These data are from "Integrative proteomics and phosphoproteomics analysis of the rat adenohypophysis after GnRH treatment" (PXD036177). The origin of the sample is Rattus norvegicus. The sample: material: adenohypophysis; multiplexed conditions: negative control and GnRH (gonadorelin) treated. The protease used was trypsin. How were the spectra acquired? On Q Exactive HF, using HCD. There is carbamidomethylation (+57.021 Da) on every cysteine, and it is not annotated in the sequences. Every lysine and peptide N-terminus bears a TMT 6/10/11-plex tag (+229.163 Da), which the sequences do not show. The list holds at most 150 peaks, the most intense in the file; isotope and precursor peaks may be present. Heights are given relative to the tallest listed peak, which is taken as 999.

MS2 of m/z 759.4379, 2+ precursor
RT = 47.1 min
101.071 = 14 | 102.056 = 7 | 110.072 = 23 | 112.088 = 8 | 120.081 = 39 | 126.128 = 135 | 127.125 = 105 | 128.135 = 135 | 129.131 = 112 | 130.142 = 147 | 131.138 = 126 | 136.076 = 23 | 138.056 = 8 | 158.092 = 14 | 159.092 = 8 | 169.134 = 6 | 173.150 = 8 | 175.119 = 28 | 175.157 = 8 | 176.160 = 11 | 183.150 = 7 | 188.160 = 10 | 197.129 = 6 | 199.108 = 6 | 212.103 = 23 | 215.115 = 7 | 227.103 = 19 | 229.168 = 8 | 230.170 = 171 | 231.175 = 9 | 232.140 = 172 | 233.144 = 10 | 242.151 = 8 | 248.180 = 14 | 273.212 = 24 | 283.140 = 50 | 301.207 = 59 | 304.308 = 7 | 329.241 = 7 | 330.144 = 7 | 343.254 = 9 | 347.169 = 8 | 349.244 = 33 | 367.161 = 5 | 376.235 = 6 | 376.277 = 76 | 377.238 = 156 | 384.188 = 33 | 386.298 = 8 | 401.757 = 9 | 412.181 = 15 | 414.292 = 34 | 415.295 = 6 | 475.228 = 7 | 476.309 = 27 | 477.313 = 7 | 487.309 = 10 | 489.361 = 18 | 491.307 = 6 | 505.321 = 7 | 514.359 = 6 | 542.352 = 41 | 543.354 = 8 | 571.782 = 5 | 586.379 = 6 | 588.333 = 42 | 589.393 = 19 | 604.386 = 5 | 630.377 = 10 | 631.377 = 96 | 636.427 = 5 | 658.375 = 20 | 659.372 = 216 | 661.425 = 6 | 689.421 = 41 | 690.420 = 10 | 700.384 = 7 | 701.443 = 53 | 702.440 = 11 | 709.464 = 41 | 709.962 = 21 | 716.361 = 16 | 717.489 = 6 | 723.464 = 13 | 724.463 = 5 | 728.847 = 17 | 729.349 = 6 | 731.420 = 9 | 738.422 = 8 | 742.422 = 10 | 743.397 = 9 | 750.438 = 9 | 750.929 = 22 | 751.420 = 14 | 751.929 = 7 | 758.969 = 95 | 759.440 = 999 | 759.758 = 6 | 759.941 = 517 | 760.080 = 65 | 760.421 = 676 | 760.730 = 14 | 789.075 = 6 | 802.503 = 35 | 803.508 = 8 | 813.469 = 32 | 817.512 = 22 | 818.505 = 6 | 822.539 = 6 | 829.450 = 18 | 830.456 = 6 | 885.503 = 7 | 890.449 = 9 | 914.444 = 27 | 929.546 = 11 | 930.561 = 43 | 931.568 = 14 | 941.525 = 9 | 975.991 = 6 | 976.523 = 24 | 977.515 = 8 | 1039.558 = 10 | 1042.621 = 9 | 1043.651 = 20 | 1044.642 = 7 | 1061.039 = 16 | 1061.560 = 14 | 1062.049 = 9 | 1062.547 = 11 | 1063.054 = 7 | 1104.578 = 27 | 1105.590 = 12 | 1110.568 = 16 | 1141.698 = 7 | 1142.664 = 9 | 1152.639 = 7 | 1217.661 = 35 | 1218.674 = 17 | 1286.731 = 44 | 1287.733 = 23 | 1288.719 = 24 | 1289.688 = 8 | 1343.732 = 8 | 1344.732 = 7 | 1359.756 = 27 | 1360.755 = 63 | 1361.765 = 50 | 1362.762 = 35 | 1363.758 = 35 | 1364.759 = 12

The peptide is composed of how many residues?
It has 11 residues.

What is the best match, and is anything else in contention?
ALQFLQLQDGR, 99%

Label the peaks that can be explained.
imm Q 101.07; imm R-NH3 112.09; imm F 120.08; reporter ion 126.13; reporter ion 127.13; reporter ion 128.14; reporter ion 129.13; reporter ion 130.14; reporter ion 131.14; y1-NH3 158.09; y1 175.12; y2-NH3 215.12; tag ion 230.17; tag ion isotope 231.18; y2 232.14; y2 isotope 233.14; a1 273.21; b1 301.21; y3-NH3 330.14; y3 347.17; a2 386.30; b2 414.29; b2 isotope 415.30; y4 475.23; a3 514.36; b3 542.35; b3 isotope 543.35; a4 661.43; b4 689.42; b4 isotope 690.42; y6 716.36; precursor-H2O++ 750.44; precursor-NH3++ 750.93; precursor++ 759.44; precursor++ isotope 759.94; b5 802.50; b5 isotope 803.51; y7 829.45; y7 isotope 830.46; b6 930.56; b6 isotope 931.57; y8 976.52; b7 1043.65; y9 1104.58; y9 isotope 1105.59; y10 1217.66; y10 isotope 1218.67; b9 1286.73; b9 isotope 1287.73

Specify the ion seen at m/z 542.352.
The annotation at m/z 542.352 is b3, which stands for the first 3 residues (ALQ), charge 1+.

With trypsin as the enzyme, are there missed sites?
Zero.